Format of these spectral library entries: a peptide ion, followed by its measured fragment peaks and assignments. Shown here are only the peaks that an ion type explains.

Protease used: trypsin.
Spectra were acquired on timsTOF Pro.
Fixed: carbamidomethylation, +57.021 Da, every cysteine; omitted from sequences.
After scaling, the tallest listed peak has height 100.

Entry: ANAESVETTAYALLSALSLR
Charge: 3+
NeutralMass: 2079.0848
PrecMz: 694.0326
mz_array: [315.128, 369.136, 375.233, 386.164, 436.781, 455.186, 456.167, 471.288, 488.318, 559.355, 628.373, 629.354, 646.385, 683.292, 684.274, 701.305, 741.458, 759.469, 784.347, 802.346, 854.550, 872.551, 885.390, 903.396, 943.591, 956.428, 974.442, 1106.649, 1119.487, 1137.503, 1177.685, 1190.533, 1191.513, 1208.542, 1321.620]
intensity_array: [2, 2, 8, 2, 2, 3, 1, 3, 13, 22, 4, 4, 100, 2, 2, 5, 5, 57, 3, 2, 3, 34, 9, 5, 26, 17, 12, 10, 2, 9, 2, 2, 1, 2, 2]
label: ["int NAE", "b4-NH3", "y3", "b4", "y8^2", "b5-H2O", "b5-NH3", "y4-NH3", "y4", "y5", "y6-H2O", "y6-NH3", "y6", "b7-H2O", "b7-NH3", "b7", "y7-H2O", "y7", "b8-H2O", "b8", "y8-H2O", "y8", "b9-H2O", "b9", "y9", "b10-H2O", "b10", "y10", "b11-H2O", "b11", "y11", "b12-H2O", "b12-NH3", "b12", "b13"]
ID confidence: 99%

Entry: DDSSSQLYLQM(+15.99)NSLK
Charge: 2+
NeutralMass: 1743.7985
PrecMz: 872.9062
mz_array: [231.062, 260.198, 300.081, 318.091, 347.230, 387.114, 405.124, 416.218, 461.271, 474.146, 492.157, 602.199, 608.305, 620.218, 672.363, 705.303, 715.280, 716.274, 718.361, 719.338, 733.298, 736.363, 785.451, 849.447, 868.362, 879.331, 896.360, 948.509, 995.488, 1009.444, 1012.510, 1061.601, 1107.589, 1125.593, 1235.635, 1253.660, 1323.667, 1340.685, 1514.756]
intensity_array: [3, 3, 5, 3, 9, 14, 8, 3, 10, 14, 12, 23, 22, 21, 13, 7, 17, 9, 6, 9, 38, 64, 15, 69, 4, 4, 7, 17, 6, 9, 100, 11, 4, 50, 15, 15, 8, 14, 5]
label: ["b2", "y2", "b3-H2O", "b3", "y3", "b4-H2O", "b4", "y7-H2O^2", "y4", "b5-H2O", "b5", "b6-H2O", "y5", "b6", "y6-CH4SO", "a7", "b7-H2O", "b7-NH3", "y6-H2O", "y6-NH3", "b7", "y6", "y7-CH4SO", "y7", "a8", "b8-NH3", "b8", "y8-CH4SO", "y8-NH3", "b9", "y8", "y9-CH4SO", "y9-H2O", "y9", "y10-H2O", "y10", "y11-NH3", "y11", "y13"]
ID confidence: 99%